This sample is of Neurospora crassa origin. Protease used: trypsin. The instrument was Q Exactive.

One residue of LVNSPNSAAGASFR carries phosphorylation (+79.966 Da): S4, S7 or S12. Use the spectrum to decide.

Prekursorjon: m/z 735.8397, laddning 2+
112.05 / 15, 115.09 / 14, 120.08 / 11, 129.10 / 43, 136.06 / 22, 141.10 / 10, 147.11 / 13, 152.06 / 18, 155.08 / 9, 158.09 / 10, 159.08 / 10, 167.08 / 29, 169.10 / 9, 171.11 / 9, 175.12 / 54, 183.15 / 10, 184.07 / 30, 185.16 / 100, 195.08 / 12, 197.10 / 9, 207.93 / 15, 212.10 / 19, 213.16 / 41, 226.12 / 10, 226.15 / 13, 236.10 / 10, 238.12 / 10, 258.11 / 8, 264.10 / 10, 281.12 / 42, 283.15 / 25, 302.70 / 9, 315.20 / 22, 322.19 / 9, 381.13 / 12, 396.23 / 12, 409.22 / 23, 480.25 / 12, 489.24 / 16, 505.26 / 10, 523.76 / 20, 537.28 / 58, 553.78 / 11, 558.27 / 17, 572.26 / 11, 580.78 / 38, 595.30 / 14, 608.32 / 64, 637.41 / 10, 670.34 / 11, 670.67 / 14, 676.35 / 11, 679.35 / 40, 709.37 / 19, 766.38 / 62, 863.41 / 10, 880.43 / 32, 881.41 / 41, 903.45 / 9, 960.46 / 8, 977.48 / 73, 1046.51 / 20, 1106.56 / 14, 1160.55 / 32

The site is S4, and the peptide is written LVNS[Phospho]PNSAAGASFR. S4 accounts for y8 at 766.38, y9 at 880.43 and y10 at 977.48, which S7 cannot do. y5 at 537.28, y7 at 679.35 and y10 at 977.48 can be explained by S4 but not by S12.

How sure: 0.99
What each peak is: 185.16 [a2] | 977.48 [y10] | 608.32 [y6] | 766.38 [y8] | 537.28 [y5] | 175.12 [y1] | 213.16 [b2] | 679.35 [y7] | 580.78 [y12-H3PO4²⁺] | 880.43 [y9] | 1160.55 [y12-H3PO4] | 409.22 [y3] | 1046.51 [y11-H3PO4] | 523.76 [y11-H3PO4²⁺] | 212.10 [int PN] | 489.24 [y10²⁺] | 396.23 [b4-H3PO4] | 120.08 [immonium F] | 158.09 [y1-NH3] | 159.08 [int SA] | 322.19 [y2] | 960.46 [y10-NH3]